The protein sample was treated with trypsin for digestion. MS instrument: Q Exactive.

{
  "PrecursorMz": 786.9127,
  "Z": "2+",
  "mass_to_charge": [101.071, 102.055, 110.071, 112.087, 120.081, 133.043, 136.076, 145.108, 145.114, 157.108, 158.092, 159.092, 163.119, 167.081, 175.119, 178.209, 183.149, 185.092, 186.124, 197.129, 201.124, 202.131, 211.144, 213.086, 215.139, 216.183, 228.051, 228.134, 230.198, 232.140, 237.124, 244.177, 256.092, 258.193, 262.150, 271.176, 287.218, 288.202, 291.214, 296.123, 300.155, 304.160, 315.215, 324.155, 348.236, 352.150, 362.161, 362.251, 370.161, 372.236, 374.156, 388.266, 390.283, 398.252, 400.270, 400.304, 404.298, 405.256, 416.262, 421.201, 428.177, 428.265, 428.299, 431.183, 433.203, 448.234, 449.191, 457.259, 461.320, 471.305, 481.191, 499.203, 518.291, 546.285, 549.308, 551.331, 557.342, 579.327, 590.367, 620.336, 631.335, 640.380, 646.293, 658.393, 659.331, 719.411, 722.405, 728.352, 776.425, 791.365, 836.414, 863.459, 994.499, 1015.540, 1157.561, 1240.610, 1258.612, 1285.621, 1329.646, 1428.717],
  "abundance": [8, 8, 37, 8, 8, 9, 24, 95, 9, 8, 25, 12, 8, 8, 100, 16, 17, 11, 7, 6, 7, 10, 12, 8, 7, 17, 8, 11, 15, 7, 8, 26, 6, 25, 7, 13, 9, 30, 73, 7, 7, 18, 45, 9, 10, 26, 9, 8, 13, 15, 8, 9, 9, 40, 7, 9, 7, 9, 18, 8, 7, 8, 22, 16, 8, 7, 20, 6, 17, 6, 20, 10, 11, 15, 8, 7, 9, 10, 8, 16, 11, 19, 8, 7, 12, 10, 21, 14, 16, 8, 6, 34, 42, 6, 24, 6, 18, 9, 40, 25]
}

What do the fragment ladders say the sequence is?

The precursor is at m/z 786.9127, its charge is 2+, and its neutral mass is 1571.811 Da.

The y ions, taken from the C-terminus, build up from water plus a proton (19.018):
y1 175.119: +156.101 = R
y2 262.150: +87.031 = S
y ion 620.336: +358.186 = a gap, not read here
y ion 719.411: +99.075 = V
y ion 776.425: +57.014 = G
y ion 863.459: +87.034 = S
y ion 994.499: +131.040 = M
y ion 1157.561: +163.062 = Y
y ion 1258.612: +101.051 = T
y ion 1329.646: +71.034 = A
MH+ exceeds the last y ion by 243.17, corresponding to V with the terminal +144.10

b series, N-terminal residue first, counted from a proton (1.007):
b1 244.177: +243.170 = V with the terminal +144.10
b2 315.215: +71.038 = A
b3 416.262: +101.047 = T
b4 579.327: +163.065 = Y

Reading, N- to C-terminus: (itraq4)-VATYMSGV{358.186}SR (unresolved stretches are given as masses).

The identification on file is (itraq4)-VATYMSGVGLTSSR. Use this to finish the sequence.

Gap 358.186 -> GLTS (358.185)
Total: 1571.810 Da calculated, 1571.811 Da from the precursor.

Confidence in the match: confident, 99%
Labelled peaks: 175.119 = y1, 145.108 = tag ion, 315.215 = b2, 994.499 = y10, 1329.646 = y13, 398.252 = b3-H2O, 863.459 = y9, 244.177 = b1, 158.092 = y1-NH3, 136.076 = Y immonium, 1157.561 = y11, 416.262 = b3, 1258.612 = y12, 216.183 = a1, 776.425 = y8, 620.336 = y6, 546.285 = y5-NH3, 719.411 = y7, 579.327 = b4, 388.266 = a3, 287.218 = a2, 157.108 = y1-H2O, 112.087 = R-NH3 immonium, 433.203 = y4-NH3, 551.331 = a4, 262.150 = y2, 1240.610 = y12-H2O, 836.414 = b7-H2O